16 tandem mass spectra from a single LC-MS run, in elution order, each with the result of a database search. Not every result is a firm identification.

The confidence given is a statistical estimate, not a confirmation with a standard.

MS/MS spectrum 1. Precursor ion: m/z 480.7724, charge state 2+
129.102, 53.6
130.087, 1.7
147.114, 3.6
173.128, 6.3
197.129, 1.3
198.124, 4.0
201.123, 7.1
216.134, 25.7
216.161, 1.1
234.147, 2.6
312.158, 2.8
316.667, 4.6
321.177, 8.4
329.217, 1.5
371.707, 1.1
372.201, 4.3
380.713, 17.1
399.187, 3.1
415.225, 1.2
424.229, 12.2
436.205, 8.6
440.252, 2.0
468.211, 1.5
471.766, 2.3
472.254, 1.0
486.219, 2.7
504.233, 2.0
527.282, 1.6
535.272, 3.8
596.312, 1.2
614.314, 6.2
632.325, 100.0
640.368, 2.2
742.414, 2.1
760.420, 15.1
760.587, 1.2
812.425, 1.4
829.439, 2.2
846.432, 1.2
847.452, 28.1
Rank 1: ISKPVDSSK 99%
Molecular formula: C41H73N11O15
Bonds covered: 8 of 8
Taxon: Akkermansia muciniphila
Marked peaks: {"y1": 147.11, "y2": 234.15, "y3": 321.18, "y4": 436.21, "y5": 535.27, "y6": 632.33, "y6²⁺": 316.67, "y7": 760.42, "y7²⁺": 380.71, "y8": 847.45, "y8²⁺": 424.23, "b2": 201.12, "b3": 329.22, "b6": 640.37, "y1-H2O": 129.10, "y1-NH3": 130.09, "y2-H2O": 216.13, "y6-H2O": 614.31, "y7-H2O": 742.41, "y7-H2O²⁺": 371.71, "y7-NH3²⁺": 372.20, "y8-H2O": 829.44, "y8-H2O²⁺": 415.23, "a2": 173.13, "precursor-H2O²⁺": 471.77, "precursor-NH3²⁺": 472.25, "internal-PV": 197.13, "internal-PVD": 312.16, "internal-PVDS": 399.19, "internal-KPVD": 440.25, "internal-PVDSS": 486.22}

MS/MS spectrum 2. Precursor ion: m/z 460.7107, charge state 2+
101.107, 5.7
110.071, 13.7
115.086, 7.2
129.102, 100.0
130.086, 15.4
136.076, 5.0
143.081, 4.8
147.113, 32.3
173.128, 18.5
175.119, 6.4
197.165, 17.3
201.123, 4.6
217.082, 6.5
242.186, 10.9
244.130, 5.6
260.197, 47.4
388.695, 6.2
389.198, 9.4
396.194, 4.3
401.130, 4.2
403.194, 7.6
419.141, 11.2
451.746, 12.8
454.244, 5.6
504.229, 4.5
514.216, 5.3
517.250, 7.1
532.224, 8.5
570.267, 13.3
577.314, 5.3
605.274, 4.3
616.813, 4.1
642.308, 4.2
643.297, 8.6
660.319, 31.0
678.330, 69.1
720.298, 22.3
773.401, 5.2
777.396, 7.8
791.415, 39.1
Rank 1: TVDECTPR 90%
Molecular formula: C36H61N11O15S
Bonds covered: 3 of 7
Taxon: Akkermansia muciniphila
Marked peaks: {"y1": 175.12, "y5": 605.27, "y6": 720.30, "b2": 201.12, "a2": 173.13}
Another precursor seems to contribute: KISESDLK/2 at m/z 460.26, with y1 147.11, b2 242.19, y2 260.20, b6 660.32, y6 678.33, b7 773.40, y7 791.42

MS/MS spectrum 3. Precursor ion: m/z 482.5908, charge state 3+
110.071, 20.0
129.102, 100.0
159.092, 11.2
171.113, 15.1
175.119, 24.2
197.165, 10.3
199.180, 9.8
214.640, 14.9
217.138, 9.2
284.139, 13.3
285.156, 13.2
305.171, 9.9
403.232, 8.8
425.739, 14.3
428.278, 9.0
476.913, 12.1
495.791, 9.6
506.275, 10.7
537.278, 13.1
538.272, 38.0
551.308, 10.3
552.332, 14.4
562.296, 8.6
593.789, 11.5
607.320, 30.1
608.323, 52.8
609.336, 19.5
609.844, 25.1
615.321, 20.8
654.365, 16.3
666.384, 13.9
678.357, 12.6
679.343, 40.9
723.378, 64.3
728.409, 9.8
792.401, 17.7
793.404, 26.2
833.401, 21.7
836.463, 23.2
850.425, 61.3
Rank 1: KLEPWIDNM[+15.9949]RK 60%; or something else 40%
Marked peaks: {"y6": 792.40, "y8²⁺": 538.27, "b5": 654.37, "y1-H2O": 129.10, "y5-CH4SO": 615.32, "y6-CH4SO": 728.41, "y8-CH4SO²⁺": 506.28, "y9-H2O²⁺": 593.79, "precursor-NH3³⁺": 476.91, "precursor²⁺": 723.38, "immonium W": 159.09}
Another precursor seems to contribute: LGNAGFVER/2 at m/z 481.76, with b2 171.11, y1 175.12, b3 285.16, y3 403.23, y5 607.32, y6 678.36

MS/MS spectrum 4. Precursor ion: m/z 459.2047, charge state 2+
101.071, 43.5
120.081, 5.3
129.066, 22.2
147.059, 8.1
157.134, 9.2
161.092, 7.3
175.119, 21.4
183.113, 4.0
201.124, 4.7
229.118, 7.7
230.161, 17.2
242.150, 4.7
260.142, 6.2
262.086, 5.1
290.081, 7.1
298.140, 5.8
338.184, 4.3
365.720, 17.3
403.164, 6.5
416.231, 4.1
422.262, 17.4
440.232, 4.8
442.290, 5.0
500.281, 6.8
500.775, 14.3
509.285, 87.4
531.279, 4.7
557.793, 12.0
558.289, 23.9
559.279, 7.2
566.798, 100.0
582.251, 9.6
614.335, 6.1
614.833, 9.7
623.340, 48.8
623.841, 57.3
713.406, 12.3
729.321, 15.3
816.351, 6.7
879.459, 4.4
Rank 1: TSFDEYR 90%
Molecular formula: C40H56N10O15
Bonds covered: 5 of 6
Taxon: Akkermansia muciniphila
Marked peaks: {"y1": 175.12, "y2": 338.18, "y4": 582.25, "y5": 729.32, "y6": 816.35, "a2": 161.09, "immonium F": 120.08}

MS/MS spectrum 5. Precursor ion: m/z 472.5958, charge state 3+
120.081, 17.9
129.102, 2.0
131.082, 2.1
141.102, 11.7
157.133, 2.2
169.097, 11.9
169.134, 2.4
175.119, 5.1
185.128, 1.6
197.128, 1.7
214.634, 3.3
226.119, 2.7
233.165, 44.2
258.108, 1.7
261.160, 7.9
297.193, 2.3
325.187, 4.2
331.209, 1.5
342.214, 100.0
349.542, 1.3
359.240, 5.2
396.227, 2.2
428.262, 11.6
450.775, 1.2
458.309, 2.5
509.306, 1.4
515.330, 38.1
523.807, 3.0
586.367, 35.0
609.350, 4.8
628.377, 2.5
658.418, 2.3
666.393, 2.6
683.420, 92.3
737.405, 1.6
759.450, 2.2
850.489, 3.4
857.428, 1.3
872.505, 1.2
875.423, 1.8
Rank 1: SAEQKLMSIPGVR 90%
Molecular formula: C60H106N18O19S
Bonds covered: 6 of 12
Taxon: Akkermansia muciniphila
Marked peaks: {"y1": 175.12, "y3": 331.21, "y4": 428.26, "y4²⁺": 214.63, "y6": 628.38, "y8": 872.51, "b8": 875.42, "a2": 131.08}
Another precursor seems to contribute: FIPAGVAIR/2 at m/z 472.29, with b2 261.16, y3 359.24, y4 458.31, y5 515.33, y6 586.37, y7 683.42

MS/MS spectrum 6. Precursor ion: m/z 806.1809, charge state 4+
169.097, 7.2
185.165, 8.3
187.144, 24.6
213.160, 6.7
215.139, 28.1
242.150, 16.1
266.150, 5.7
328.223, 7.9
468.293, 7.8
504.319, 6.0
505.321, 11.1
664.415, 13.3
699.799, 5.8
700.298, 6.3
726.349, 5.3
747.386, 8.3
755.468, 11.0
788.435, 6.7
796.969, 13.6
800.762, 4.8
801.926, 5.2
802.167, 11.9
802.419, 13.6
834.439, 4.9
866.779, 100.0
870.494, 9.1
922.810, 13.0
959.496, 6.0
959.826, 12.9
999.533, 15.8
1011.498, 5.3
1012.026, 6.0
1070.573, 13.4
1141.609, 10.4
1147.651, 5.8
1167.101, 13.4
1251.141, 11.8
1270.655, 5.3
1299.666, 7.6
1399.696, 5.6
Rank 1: TIIQPAPPAPVDEPERHPEPDLSAPVPVPR 90%
Molecular formula: C145H229N39O44
Bonds covered: 9 of 29
Taxon: Akkermansia muciniphila
Marked peaks: {"y4": 468.29, "y6": 664.42, "y11": 1147.65, "y21²⁺": 1167.10, "y23²⁺": 1251.14, "y23³⁺": 834.44, "y24²⁺": 1299.67, "y24³⁺": 866.78, "y26³⁺": 922.81, "b2": 215.14, "b3": 328.22, "y14-NH3²⁺": 747.39, "b24-H2O²⁺": 1270.66, "a2": 187.14, "precursor-NH3⁴⁺": 801.93, "internal-PA": 169.10, "internal-IQ": 242.15, "internal-PAP": 266.15}

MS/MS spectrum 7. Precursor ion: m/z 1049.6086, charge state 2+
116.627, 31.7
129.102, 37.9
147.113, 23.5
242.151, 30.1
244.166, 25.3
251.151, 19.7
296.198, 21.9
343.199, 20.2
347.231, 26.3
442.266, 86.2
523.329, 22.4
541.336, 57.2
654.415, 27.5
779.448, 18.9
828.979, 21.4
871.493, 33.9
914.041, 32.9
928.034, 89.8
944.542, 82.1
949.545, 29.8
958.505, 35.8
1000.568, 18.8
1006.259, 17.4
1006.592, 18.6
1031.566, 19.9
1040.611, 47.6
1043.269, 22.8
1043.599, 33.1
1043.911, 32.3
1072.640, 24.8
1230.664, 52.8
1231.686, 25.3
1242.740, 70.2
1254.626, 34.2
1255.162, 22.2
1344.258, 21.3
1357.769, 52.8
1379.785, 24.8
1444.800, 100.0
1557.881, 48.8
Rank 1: HLNLKLQLRPGDLENIPK 90%
Molecular formula: C94H160N28O26
Bonds covered: 4 of 17
Taxon: Akkermansia muciniphila
Marked peaks: {"y1": 147.11, "y2": 244.17, "b2": 251.15, "b15²⁺": 871.49, "b16²⁺": 928.03, "y1-H2O": 129.10, "precursor-H2O²⁺": 1040.61}
Another precursor seems to contribute: VTLQVISNGLKPAQTTVTVK/2 at m/z 1049.12, with y3 347.23, b4 442.27, b5 541.34, y9 944.54, y10 1072.64, y12 1242.74

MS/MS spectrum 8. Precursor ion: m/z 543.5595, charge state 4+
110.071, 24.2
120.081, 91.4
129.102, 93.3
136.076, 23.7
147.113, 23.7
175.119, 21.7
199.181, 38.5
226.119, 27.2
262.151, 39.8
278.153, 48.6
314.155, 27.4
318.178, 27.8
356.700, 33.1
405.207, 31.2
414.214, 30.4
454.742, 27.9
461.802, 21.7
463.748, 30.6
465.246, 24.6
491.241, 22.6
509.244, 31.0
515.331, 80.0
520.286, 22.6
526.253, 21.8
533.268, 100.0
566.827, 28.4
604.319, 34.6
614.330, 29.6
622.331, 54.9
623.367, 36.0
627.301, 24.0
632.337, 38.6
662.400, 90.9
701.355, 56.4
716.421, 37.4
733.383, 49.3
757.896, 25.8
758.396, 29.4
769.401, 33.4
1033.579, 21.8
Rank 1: MTRHTISVLVENKFGVLAR 99%
Molecular formula: C96H163N29O26S
Bonds covered: 10 of 18
Taxon: Akkermansia muciniphila
Marked peaks: {"y1": 175.12, "y5": 515.33, "y6": 662.40, "y9": 1033.58, "y10²⁺": 566.83, "y11²⁺": 623.37, "y13²⁺": 716.42, "b4": 526.25, "b5": 627.30, "b5²⁺": 314.16, "b7²⁺": 414.21, "b8²⁺": 463.75, "b9²⁺": 520.29, "b7-H2O²⁺": 405.21, "b8-H2O²⁺": 454.74, "immonium H": 110.07, "immonium F": 120.08}

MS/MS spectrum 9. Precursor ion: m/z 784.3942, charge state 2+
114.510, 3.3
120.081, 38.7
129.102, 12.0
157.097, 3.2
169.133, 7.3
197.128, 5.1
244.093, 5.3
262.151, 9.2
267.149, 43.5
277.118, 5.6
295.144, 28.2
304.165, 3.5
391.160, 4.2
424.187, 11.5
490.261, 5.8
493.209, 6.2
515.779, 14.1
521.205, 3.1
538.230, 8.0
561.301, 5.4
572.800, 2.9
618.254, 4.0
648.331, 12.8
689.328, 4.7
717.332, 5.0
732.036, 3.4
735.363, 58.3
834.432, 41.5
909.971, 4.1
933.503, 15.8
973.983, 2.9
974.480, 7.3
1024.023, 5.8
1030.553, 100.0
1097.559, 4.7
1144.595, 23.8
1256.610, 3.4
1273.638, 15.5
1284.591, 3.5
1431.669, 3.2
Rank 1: FFENPVVSSAVESR 99%
Molecular formula: C70H106N18O23
Bonds covered: 10 of 13
Taxon: Akkermansia muciniphila
Marked peaks: {"y2": 262.15, "y4": 490.26, "y5": 561.30, "y6": 648.33, "y7": 735.36, "y8": 834.43, "y9": 933.50, "y10": 1030.55, "y10²⁺": 515.78, "y11": 1144.60, "y11²⁺": 572.80, "y12": 1273.64, "b2": 295.14, "b3": 424.19, "b4": 538.23, "y12-NH3": 1256.61, "b4-NH3": 521.21, "b5-NH3": 618.25, "a2": 267.15, "internal-PV-CO": 169.13, "internal-PV": 197.13, "internal-EN": 244.09, "internal-FE": 277.12, "internal-FEN": 391.16, "immonium F": 120.08}

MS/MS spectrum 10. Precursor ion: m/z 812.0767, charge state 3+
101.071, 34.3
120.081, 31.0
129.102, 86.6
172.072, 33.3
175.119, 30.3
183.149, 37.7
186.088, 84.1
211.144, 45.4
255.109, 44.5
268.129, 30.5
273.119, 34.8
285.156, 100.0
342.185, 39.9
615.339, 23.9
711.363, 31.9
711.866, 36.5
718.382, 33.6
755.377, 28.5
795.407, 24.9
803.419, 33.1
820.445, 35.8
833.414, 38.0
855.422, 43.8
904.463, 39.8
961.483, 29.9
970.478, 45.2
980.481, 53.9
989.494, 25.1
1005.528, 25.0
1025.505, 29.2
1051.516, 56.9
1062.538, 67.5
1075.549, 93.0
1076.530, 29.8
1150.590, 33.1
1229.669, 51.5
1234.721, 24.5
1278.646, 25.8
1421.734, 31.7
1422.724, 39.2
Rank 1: NASLAGNEEFTAPCSNIKVEIAR 60%; or something else 40%
Marked peaks: {"y1": 175.12, "y11": 1229.67, "y11²⁺": 615.34, "y18²⁺": 989.49, "b2": 186.09, "b3": 273.12, "y18-H2O²⁺": 980.48, "b3-H2O": 255.11, "immonium F": 120.08}
Another precursor seems to contribute: GNTFAQIKTEDKDGYNAIQVAFDAQKESR/4 at m/z 811.90, with b2 172.07, y6 718.38, y7 833.41, y9 1051.52, y10 1150.59, y11 1278.65

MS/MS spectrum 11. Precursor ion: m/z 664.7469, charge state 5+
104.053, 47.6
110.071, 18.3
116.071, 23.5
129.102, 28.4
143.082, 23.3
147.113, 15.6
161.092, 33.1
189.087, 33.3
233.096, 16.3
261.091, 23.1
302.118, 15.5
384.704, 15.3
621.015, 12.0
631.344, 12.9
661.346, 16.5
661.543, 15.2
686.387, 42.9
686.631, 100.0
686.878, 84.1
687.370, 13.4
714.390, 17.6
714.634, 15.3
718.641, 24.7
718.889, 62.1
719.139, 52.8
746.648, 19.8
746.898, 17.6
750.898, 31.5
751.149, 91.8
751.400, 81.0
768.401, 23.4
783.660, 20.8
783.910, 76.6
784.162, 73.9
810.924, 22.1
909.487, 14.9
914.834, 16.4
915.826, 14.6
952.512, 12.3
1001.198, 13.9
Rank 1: STMEEPTEGLRVELRPVDSGLAALHQEVQK 60%; or something else 40%
Marked peaks: {"y1": 147.11, "y5": 631.34, "y6": 768.40, "y6²⁺": 384.70, "y17³⁺": 621.02, "y25³⁺": 914.83, "b2": 189.09, "y1-H2O": 129.10, "b3-H2O": 302.12, "a2": 161.09, "precursor-NH3⁵⁺": 661.35, "immonium M": 104.05, "immonium H": 110.07, "precursor-NH3⁵⁺ isotope": 661.54}

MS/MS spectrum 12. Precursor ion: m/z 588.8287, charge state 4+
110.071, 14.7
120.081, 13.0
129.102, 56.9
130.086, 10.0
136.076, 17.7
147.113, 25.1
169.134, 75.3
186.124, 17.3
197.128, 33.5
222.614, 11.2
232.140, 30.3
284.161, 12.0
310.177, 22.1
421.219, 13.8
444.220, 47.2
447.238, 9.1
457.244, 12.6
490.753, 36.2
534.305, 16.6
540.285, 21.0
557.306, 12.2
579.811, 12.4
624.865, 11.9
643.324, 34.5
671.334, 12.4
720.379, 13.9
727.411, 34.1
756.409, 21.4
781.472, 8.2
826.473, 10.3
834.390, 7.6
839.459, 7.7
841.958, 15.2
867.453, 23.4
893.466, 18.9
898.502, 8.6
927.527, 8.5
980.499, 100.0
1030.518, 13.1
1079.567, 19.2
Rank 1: GKTLFQKIWDAHTVGILPDGR 90%
Molecular formula: C108H170N30O29
Bonds covered: 9 of 20
Taxon: Akkermansia muciniphila
Marked peaks: {"y2": 232.14, "y4": 444.22, "y4²⁺": 222.61, "y5": 557.31, "y7": 727.41, "y8": 826.47, "y9": 927.53, "y15²⁺": 839.46, "b2": 186.12, "b15²⁺": 841.96, "b16²⁺": 898.50, "immonium H": 110.07, "immonium F": 120.08}

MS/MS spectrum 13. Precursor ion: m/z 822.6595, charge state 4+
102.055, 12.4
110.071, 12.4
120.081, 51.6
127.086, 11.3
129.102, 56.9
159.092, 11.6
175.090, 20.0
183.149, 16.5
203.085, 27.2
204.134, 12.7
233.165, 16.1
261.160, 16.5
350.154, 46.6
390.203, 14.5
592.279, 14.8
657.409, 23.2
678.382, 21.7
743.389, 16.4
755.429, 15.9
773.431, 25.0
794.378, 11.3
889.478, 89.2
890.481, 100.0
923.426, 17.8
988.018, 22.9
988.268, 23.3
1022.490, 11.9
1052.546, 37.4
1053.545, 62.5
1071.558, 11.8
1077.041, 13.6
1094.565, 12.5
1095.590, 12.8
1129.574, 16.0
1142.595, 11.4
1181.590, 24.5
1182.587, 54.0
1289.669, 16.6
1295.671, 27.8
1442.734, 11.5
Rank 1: VALVDHNEFSQAVKGVEEAEIVEVMDHHR 60%; or something else 40%
Marked peaks: {"y6": 794.38, "y7": 923.43, "y8": 1022.49, "b20²⁺": 1077.04, "immonium E": 102.06, "immonium H": 110.07, "immonium F": 120.08}

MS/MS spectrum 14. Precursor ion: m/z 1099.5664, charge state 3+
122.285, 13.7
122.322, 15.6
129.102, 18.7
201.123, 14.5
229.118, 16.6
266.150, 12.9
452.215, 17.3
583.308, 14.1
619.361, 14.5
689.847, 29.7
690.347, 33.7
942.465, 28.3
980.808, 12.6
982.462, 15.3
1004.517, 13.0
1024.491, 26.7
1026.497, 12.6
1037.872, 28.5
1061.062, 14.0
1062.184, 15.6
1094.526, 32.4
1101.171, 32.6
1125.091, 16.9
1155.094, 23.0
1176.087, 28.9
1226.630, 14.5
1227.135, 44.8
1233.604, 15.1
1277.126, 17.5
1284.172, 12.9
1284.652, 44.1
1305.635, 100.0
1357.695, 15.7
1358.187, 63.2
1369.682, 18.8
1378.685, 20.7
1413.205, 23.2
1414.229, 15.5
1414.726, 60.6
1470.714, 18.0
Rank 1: ADPSVLFDGFQLTGLNNVSYREVEQVDRK 60%; or something else 40%
Marked peaks: {"y21²⁺": 1226.63, "y22²⁺": 1284.17, "y23²⁺": 1357.70, "y24²⁺": 1414.23, "b6": 583.31, "y1-H2O": 129.10, "b5-H2O": 452.22}

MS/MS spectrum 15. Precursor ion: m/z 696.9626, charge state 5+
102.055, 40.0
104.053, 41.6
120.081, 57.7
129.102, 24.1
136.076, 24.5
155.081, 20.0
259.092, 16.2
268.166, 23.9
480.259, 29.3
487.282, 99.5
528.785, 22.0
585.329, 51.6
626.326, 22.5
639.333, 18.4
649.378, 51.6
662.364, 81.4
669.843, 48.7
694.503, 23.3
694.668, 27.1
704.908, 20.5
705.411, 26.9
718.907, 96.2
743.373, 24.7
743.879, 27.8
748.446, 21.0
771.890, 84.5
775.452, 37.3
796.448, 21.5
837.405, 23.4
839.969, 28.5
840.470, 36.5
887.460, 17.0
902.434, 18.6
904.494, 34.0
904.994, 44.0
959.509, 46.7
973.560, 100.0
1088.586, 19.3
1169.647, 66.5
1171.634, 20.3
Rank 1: FIREHLYPIPGLLEEMGFSYDPQVGAFKAR 99%
Molecular formula: C163H242N40O43S
Bonds covered: 17 of 29
Taxon: Akkermansia muciniphila
Marked peaks: {"y6": 649.38, "y7": 748.45, "y9": 973.56, "y9²⁺": 487.28, "y10": 1088.59, "y11²⁺": 626.33, "y12²⁺": 669.84, "y13²⁺": 743.37, "y14²⁺": 771.89, "y15²⁺": 837.41, "b6": 796.45, "b7": 959.51, "b7²⁺": 480.26, "b8²⁺": 528.79, "b9": 1169.65, "b9²⁺": 585.33, "b11²⁺": 662.36, "b12²⁺": 718.91, "b13²⁺": 775.45, "b14²⁺": 839.97, "b15²⁺": 904.49, "internal-PG": 155.08, "internal-EE": 259.09, "internal-IPG": 268.17, "internal-PGLLEE": 639.33, "immonium E": 102.06, "immonium M": 104.05, "immonium F": 120.08, "immonium Y": 136.08, "y13²⁺ isotope": 743.88, "b14²⁺ isotope": 840.47, "b15²⁺ isotope": 904.99}

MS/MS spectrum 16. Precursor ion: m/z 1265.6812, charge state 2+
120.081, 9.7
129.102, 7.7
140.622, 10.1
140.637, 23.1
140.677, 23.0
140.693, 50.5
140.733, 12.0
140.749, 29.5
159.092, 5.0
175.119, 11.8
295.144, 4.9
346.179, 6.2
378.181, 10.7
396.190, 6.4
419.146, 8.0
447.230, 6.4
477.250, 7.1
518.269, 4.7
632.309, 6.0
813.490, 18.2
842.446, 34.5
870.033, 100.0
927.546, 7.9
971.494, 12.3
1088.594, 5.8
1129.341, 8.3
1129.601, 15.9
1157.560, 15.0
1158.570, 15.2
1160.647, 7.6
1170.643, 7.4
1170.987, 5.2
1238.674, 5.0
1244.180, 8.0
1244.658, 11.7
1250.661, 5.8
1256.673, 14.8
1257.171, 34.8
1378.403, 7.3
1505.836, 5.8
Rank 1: [-17.0265]-QYVSSEDIPRVLSGLGIAIVSTSR 60%; or something else 40%
Marked peaks: {"y1": 175.12, "y16²⁺": 813.49, "y17²⁺": 870.03, "y18²⁺": 927.55, "a3": 346.18, "precursor-H2O²⁺": 1256.67, "precursor-NH3²⁺": 1257.17}

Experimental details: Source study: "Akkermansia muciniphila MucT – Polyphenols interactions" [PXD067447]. Source organism: Akkermansia muciniphila ATCC BAA-835. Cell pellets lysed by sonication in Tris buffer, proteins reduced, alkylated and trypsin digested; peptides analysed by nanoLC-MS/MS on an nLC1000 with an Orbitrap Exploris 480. Recorded for this sample: strain: MucT (ATCC BAA-835); material: cells; medium: basal medium; treatment: vehicle control; time: 12 h. Enzyme used for proteolysis: trypsin. Instrument used: Orbitrap Exploris 480. Fragmentation used: HCD.